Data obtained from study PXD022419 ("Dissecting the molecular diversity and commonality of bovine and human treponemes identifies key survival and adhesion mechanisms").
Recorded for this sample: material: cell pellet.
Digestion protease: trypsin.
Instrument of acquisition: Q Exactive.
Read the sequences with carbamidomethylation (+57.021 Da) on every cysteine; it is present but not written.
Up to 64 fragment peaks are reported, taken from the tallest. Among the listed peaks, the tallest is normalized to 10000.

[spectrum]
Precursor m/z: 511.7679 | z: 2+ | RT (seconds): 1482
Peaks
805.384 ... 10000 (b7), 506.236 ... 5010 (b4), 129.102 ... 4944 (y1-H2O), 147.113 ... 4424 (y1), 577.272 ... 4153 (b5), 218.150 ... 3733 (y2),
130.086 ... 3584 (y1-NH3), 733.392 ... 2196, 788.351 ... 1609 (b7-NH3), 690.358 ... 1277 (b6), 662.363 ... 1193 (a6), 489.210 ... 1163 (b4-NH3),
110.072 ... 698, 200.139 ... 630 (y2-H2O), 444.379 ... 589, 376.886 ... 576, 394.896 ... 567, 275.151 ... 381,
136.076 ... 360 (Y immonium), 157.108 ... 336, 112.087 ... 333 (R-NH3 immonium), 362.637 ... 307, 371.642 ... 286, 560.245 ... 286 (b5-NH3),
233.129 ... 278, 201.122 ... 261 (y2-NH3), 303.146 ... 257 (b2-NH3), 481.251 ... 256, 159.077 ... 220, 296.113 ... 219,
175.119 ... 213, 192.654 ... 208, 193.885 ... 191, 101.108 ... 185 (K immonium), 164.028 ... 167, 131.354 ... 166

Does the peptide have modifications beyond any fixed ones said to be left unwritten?
No modifications to list.

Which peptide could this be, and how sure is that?
RYADALDAK
Assignment confidence: confident, 99%
Alternative assignments: none